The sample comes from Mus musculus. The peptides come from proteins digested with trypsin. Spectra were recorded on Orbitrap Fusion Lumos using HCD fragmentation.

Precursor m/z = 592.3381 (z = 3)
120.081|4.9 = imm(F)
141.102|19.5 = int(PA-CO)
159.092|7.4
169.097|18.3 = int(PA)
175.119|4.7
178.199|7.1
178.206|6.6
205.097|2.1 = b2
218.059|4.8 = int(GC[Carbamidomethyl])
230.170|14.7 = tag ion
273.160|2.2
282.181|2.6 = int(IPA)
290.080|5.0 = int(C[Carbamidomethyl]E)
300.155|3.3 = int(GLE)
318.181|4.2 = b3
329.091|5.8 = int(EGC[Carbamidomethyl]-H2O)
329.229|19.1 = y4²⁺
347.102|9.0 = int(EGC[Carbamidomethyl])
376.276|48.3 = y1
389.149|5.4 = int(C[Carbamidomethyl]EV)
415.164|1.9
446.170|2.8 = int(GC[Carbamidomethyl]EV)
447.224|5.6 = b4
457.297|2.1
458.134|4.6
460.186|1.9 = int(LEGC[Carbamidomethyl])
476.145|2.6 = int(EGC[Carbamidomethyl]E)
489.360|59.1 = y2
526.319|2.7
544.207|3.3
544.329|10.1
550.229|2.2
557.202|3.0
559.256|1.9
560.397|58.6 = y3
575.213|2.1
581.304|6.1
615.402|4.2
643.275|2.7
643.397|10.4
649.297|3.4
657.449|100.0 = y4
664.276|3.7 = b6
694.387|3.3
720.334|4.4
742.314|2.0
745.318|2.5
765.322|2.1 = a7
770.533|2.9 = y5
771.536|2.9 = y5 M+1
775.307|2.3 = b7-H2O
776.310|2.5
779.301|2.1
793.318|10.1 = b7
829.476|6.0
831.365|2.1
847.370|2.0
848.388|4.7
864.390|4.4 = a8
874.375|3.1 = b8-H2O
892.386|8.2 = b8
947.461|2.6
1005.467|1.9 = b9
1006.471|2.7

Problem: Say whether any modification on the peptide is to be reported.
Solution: Yes. Modification(s): carbamidomethylation on C6 and a TMT 6/10/11-plex tag on K14.

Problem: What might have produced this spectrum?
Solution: FGLEGC[Carbamidomethyl]EVLIPALK[TMT6plex] (0.99)